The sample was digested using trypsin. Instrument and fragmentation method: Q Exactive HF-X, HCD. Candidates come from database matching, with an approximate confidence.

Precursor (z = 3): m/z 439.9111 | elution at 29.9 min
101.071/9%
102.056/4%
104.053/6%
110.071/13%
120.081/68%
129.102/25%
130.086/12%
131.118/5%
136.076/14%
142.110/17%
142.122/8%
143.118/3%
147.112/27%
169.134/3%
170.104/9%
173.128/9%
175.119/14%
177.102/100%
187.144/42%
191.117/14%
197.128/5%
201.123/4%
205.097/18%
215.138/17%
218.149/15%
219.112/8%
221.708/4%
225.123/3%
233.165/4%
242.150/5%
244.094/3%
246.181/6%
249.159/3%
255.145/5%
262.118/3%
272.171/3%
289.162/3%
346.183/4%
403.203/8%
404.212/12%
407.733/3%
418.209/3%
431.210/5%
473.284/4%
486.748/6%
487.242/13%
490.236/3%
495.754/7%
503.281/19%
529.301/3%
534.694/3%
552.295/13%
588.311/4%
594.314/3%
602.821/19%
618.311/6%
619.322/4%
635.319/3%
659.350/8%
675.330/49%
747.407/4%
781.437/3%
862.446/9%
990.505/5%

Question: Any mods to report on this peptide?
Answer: No.

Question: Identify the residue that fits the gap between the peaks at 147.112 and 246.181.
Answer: The peaks are 99.069 apart, matching valine (V) with residue mass 99.068.

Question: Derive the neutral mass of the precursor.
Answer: In daltons, 1316.711, from (m/z − 1.00728) × 3.

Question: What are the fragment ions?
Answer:
147.112 → y1
246.181 → y2
619.322 → y5
862.446 → y7
990.505 → y8
495.754 → y8^2
552.295 → y9^2
602.821 → y10^2
215.138 → b2
129.102 → y1-18
130.086 → y1-17
486.748 → y8-18^2
487.242 → y8-17^2
197.128 → b2-18
187.144 → a2
101.071 → imm(Q)
104.053 → imm(M)

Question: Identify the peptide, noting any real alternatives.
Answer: ITLQDKQNMVK
Estimated confidence: firm, 99%

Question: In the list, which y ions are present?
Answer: y1, y2, y5, y7, y8, y9 and y10.

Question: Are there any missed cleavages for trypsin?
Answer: The peptide has 1, after K6.

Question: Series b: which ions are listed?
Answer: b2.